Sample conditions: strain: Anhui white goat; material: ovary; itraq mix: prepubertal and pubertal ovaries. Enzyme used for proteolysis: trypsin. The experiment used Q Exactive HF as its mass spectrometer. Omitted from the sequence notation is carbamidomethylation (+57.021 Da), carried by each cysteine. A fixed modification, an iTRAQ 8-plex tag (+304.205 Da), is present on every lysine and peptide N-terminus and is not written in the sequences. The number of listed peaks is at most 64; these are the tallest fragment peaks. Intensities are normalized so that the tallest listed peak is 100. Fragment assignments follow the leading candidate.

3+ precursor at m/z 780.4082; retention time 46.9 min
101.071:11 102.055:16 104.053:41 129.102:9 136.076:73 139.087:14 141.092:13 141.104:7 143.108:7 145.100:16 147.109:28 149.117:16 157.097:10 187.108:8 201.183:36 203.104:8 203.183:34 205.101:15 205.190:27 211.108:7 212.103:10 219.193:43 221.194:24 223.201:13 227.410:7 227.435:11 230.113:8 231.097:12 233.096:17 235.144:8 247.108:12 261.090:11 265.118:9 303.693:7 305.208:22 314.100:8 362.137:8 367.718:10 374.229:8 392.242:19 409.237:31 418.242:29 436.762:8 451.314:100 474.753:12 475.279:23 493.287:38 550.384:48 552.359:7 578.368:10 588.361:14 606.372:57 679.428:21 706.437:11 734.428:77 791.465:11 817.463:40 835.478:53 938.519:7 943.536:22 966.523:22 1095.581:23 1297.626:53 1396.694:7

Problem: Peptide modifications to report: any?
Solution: No modifications to list.

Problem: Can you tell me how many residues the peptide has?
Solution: 15 residues in total.

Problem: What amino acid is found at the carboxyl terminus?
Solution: It is lysine (K).

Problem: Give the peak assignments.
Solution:
- 451.314: y1 +K
- 550.384: y2 +V
- 679.428: y3 +E
- 943.536: y5 +YT
- 392.242: b1 +S
- 493.287: b2 +T
- 606.372: b3 +I
- 734.428: b4 +Q
- 835.478: b5 +T
- 966.523: b6 +M
- 1095.581: b7 +E
- 1297.626: b9 +SD
- 1396.694: b10 +V
- 475.279: b2-H2O
- 588.361: b3-H2O
- 817.463: b5-H2O
- 706.437: a4
- 938.519: a6
- 205.101: TM-CO internal
- 212.103: QT-H2O internal
- 230.113: QT internal
- 231.097: TE internal
- 233.096: TM internal
- 247.108: YT-H2O internal
- 261.090: ME internal
- 265.118: YT internal
- 362.137: TME internal
- 101.071: imm(Q)
- 102.055: imm(E)
- 104.053: imm(M)
- 136.076: imm(Y)

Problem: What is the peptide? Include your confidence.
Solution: STIQTMESDVYTEVK (prob. 99%)

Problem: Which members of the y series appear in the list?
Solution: y1, y2, y3 and y5.

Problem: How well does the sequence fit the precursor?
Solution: The calculated m/z is 780.4135, so the error is -6.8 ppm.